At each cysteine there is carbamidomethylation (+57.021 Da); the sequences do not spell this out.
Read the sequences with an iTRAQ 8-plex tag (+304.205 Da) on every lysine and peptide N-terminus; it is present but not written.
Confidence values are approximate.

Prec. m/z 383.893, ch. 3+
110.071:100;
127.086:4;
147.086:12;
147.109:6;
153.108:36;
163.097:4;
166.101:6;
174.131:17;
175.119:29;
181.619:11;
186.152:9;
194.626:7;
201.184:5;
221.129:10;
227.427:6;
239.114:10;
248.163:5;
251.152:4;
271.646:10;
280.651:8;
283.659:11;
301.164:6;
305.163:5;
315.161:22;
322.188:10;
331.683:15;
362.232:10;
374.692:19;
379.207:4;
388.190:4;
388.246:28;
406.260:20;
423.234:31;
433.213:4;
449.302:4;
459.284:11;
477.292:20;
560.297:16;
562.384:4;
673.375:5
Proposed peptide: TALHTFR (firm, 99%)
Modifications: only the fixed ones; Elemental formula: C45[13C]7H84N15[15N]O13; Backbone bonds with an ion: 6 of 6; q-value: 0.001; Measured neutral mass: 1148.657 Da
Ion assignments: {"175.119": "y1", "322.188": "y2", "423.234": "y3", "560.297": "y4", "280.651": "y4^2", "673.375": "y5", "406.260": "b1", "477.292": "b2", "305.163": "y2-17", "271.646": "y4-18^2", "459.284": "b2-18", "449.302": "a2", "562.384": "a3", "239.114": "internal HT", "251.152": "internal LH", "110.071": "immonium H"}

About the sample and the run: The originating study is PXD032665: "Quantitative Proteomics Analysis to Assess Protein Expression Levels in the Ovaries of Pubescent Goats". The material is from Capra hircus. Proteins were proteolysed with trypsin. The data come from Q Exactive HF.